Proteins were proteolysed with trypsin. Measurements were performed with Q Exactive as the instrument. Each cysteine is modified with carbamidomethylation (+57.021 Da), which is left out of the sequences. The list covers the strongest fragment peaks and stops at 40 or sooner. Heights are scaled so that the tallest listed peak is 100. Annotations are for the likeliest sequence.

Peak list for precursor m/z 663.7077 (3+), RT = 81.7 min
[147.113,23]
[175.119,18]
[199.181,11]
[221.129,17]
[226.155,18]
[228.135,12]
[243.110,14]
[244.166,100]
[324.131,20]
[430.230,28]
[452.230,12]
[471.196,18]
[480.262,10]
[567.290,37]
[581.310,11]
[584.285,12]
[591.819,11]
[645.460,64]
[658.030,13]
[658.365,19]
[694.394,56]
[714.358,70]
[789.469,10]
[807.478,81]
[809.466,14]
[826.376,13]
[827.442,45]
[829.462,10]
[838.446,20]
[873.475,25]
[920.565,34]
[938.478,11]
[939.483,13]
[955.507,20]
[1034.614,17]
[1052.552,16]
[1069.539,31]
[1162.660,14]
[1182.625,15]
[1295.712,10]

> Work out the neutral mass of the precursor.
Multiplying (m/z − 1.00728) by 3 gives a neutral mass of 1988.101 Da.

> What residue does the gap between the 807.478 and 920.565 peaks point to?
Here the gap is 113.087, a match for leucine or isoleucine (L/I) with its residue mass of 113.084.

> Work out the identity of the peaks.
147.113 -> y(1) +K, 244.166 -> y(2) +P, 430.230 -> y(4) +GE, 567.290 -> y(5) +H, 714.358 -> y(6) +F, 827.442 -> y(7) +L, 955.507 -> y(8) +Q, 1069.539 -> y(9) +N, 1182.625 -> y(10) +L, 591.819 -> y(10)(2+), 1295.712 -> y(11) +L, 480.262 -> b(4), 581.310 -> b(5) +T, 694.394 -> b(6) +L, 807.478 -> b(7) +L, 920.565 -> b(8) +L, 1034.614 -> b(9) +N, 1162.660 -> b(10) +Q, 873.475 -> b(15)(2+), 226.155 -> y(2)-H2O, 938.478 -> y(8)-NH3, 789.469 -> b(7)-H2O, 658.030 -> p-NH3(3+), 228.135 -> int LN, 243.110 -> int NQ, 324.131 -> int HGE, 471.196 -> int FHGE, 658.365 -> p-NH3(3+) M+1, 939.483 -> y(8)-NH3 M+1

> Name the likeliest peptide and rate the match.
* KGFFTLLLNQLFHGEPK - fairly confident, 90%